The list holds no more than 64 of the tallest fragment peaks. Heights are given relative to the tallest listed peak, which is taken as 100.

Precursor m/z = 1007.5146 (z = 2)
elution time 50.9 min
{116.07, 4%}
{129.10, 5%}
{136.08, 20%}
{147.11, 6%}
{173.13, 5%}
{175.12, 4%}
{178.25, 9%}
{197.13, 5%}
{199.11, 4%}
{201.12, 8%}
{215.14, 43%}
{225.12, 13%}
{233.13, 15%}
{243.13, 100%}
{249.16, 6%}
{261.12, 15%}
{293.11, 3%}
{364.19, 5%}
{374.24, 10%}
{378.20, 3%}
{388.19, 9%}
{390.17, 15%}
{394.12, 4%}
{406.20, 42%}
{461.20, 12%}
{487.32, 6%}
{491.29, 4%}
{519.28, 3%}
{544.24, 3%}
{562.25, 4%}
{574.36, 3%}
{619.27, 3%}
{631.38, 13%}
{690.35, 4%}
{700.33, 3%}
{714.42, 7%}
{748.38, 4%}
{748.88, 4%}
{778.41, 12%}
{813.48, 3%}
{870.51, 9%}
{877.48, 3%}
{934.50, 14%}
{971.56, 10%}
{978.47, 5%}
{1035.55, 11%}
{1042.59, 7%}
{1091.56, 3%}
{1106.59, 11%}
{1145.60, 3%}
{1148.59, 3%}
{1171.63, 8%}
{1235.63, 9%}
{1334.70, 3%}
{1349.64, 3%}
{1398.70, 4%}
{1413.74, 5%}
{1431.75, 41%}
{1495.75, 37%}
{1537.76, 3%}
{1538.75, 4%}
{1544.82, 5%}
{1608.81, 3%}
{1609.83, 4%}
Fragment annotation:
  116.07 a1
  129.10 y1-H2O
  136.08 Y immonium
  147.11 y1
  173.13 internal-SI-CO
  201.12 internal-SI
  215.14 a2
  225.12 b2-H2O
  233.13 internal-PY-CO
  243.13 b2
  261.12 internal-PY
  293.11 internal-YE
  374.24 y4
  378.20 a3
  388.19 b3-H2O
  390.17 internal-PYE
  406.20 b3
  461.20 internal-PYEA
  487.32 y5
  491.29 a4
  519.28 b4
  562.25 internal-PYEAT
  574.36 y6
  619.27 internal-PYEATG
  631.38 y7
  714.42 y8-CH4SO
  748.38 y15^2
  748.88 y15^2 13C
  778.41 y8
  813.48 y9-CH4SO
  870.51 y10-CH4SO
  877.48 y9
  934.50 y10
  971.56 y11-CH4SO
  1035.55 y11
  1042.59 y12-CH4SO
  1106.59 y12
  1171.63 y13-CH4SO
  1235.63 y13
  1334.70 y14-CH4SO
  1398.70 y14
  1431.75 y15-CH4SO
  1495.75 y15
Peptide call: [+42.0106]-TVYLPYEATGVM[+15.9949]GSIGGIK, probability 85%
Mods: acetylation on the N-terminus and oxidation on M12 | Formula: C91H144N20O29S | Calculated monoisotopic mass: 2013.0129 Da | Error: +0.9 ppm | Measured neutral mass: 2013.015 Da

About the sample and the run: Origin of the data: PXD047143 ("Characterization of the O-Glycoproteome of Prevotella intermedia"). Material from Prevotella intermedia ATCC 25611 = DSM 20706 was analysed. Digested with trypsin. MS used: Orbitrap Fusion Lumos.